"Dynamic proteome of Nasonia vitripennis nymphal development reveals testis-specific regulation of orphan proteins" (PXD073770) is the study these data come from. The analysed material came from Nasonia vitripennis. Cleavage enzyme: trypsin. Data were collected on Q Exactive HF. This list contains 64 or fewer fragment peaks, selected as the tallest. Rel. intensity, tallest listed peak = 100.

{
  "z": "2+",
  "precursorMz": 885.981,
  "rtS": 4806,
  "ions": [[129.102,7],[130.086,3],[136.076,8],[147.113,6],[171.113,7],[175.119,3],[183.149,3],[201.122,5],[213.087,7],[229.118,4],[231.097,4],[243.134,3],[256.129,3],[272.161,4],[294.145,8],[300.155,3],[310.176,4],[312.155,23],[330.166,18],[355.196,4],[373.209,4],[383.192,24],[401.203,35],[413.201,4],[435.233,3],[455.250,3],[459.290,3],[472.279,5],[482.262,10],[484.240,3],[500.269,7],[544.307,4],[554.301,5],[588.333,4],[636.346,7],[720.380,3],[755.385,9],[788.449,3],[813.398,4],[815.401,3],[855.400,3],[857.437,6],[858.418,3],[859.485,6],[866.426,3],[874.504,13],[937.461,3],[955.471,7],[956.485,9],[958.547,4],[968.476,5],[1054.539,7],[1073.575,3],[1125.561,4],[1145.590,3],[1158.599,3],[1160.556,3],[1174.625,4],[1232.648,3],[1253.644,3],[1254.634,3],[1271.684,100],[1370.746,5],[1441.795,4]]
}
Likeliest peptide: ETVAVPTDVASLEAAVAK
Conf.: 99%
Other contenders: none
Modified residues: none | Formula: C77H131N19O28 | Intensity explained: 67% | Bond coverage: 12 of 17 | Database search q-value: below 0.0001 | Observed mass: 1769.947 Da
Marked peaks:
147.113 y1
459.290 y5
588.333 y6
788.449 y8
859.485 y9
958.547 y10
1073.575 y11
1174.625 y12
1271.684 y13
636.346 y13²⁺
1370.746 y14
1441.795 y15
231.097 b2
330.166 b3
401.203 b4
500.269 b5
813.398 b8
129.102 y1-H2O
130.086 y1-NH3
201.122 y2-NH3
213.087 b2-H2O
312.155 b3-H2O
383.192 b4-H2O
482.262 b5-H2O
373.209 a4
171.113 internal-VA
243.134 internal-LE
272.161 internal-TVA
413.201 internal-VPTD
484.240 internal-PTDVA